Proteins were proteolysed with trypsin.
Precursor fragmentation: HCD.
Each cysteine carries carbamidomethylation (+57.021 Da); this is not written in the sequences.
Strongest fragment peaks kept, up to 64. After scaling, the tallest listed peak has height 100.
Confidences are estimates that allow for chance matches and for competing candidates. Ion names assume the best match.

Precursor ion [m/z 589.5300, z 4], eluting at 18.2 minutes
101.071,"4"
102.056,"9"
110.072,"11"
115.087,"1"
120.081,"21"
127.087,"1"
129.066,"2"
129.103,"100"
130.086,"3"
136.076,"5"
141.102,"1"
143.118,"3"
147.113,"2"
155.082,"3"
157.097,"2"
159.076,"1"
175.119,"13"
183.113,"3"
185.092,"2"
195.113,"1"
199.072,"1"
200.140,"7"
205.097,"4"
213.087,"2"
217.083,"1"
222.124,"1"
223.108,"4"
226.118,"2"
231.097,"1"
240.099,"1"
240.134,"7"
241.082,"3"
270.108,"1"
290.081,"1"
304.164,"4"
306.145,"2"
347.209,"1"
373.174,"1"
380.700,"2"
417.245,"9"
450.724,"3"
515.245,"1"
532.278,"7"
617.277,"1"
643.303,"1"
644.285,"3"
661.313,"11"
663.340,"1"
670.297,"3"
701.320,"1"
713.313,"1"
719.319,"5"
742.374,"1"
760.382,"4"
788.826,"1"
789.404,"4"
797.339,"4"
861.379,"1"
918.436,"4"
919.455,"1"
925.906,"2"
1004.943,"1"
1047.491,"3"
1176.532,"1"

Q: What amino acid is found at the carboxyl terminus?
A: Arginine, i.e. R.

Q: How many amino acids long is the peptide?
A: 19 residues.

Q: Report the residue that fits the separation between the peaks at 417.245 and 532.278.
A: The residue matching the gap of 115.033 is aspartate (D), residue mass 115.027.

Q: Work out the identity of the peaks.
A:
y1 +R 175.119
y2 +E 304.164
y3 +L 417.245
y4 +D 532.278
y5 +E 661.313
y6 +K 789.404
y8 +EE 1047.491
y9 +E 1176.532
y12++ +CEQ 797.339
y13++ +K 861.379
y14++ +E 925.906
y16++ +GT 1004.943
y16+++ 670.297
b2 +AK 200.140
b3 +F 347.209
b12++ 719.319
y4-NH3 515.245
y5-H2O 643.303
y5-NH3 644.285
y7-H2O++ 450.724
y12-NH3++ 788.826
b2-NH3 183.113
internal-FGT 306.145
internal-KED 373.174
Imm-Q 101.071
Imm-E 102.056
Imm-F 120.081

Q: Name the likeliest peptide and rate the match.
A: AKFGTEKCEQEEEKEDLER - 90%

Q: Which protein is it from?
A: Rab3 GTPase-activating protein catalytic subunit (RAB3GAP1, Q15042), residues 851 to 869.

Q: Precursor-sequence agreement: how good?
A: Computed m/z 589.5247, giving +9.0 ppm error.

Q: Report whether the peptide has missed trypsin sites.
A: 3 skipped, after K2, K7 and K14.